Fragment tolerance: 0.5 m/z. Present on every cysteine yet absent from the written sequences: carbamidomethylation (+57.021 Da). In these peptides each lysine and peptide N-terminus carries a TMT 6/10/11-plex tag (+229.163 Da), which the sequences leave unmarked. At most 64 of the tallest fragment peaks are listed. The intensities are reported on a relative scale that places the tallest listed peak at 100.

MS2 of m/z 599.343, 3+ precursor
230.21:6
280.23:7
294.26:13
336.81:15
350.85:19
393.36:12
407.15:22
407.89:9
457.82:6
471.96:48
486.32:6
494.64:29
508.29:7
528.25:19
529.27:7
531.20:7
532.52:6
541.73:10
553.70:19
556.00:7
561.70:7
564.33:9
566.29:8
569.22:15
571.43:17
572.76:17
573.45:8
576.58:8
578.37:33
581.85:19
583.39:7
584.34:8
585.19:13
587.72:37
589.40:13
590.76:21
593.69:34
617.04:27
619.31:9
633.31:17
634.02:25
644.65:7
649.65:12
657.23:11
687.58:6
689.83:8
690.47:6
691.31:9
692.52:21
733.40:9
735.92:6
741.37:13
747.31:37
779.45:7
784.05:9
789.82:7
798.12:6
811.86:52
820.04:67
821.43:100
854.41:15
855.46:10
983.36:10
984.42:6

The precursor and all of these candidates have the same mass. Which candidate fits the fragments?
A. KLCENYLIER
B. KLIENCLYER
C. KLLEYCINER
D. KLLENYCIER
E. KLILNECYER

The peptide is KLLEYCINER (C). Matched b and y ions: 7 for A, 10 for B, 14 for C, 11 for D and 8 for E.

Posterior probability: 99%
Assigned peaks: 294.26 -> b1^2, 350.85 -> b2^2, 471.96 -> b4^2, 531.20 -> y4, 553.70 -> b5^2, 593.69 -> p-H2O^3, 633.31 -> b6^2, 689.83 -> b7^2, 691.31 -> y5, 747.31 -> b8^2, 811.86 -> b9^2, 854.41 -> y6, 855.46 -> y6 13C, 983.36 -> y7, 984.42 -> y7 13C